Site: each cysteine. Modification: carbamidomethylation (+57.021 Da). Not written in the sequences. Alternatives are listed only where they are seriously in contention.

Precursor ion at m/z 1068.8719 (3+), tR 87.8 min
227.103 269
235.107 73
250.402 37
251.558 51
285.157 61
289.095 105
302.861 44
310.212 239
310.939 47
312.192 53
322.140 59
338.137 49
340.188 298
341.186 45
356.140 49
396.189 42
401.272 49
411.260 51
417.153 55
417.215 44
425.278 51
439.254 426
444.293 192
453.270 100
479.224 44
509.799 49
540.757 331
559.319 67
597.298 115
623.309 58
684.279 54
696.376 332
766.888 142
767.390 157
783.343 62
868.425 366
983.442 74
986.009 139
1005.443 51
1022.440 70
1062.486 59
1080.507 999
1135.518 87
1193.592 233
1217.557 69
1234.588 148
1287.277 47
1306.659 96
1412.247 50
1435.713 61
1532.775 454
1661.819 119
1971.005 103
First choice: YASICQQNGIVPIVEPEILPDGDHDLK(fo)R (highly likely, 90%)
Modifications: formylation on K27
Formula: C140H222N38O46S
Calculated mass: 3203.5921 Da
Matched intensity: 86%
Cleavages seen: 16 of 27
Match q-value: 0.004
Precursor neutral mass: 3203.594 Da
Peak annotations:
internal EP	227.103
b2	235.107
internal NGI	285.157
internal CQ	289.095
internal IVP	310.212
b3	322.140
internal PEI	340.188
internal CQQ	417.153
b4-H2O	417.215
internal PIVE	439.254
y3	444.293
internal PEIL	453.270
y9++	540.757
y4	559.319
y10++	597.298
y5	696.376
y13++	766.888
y13++ M+1	767.390
y7	868.425
y8	983.442
y17++	986.009
b9	1022.440
y9-H2O	1062.486
y9	1080.507
b10	1135.518
y10	1193.592
b11-NH3	1217.557
b11	1234.588
y11	1306.659
y12	1435.713
y13	1532.775
y14	1661.819
y17	1971.005

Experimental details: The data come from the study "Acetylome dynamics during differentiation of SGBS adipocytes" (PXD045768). Sample organism: Homo sapiens. The protein sample was treated with trypsin for digestion. Data were collected on Q Exactive HF.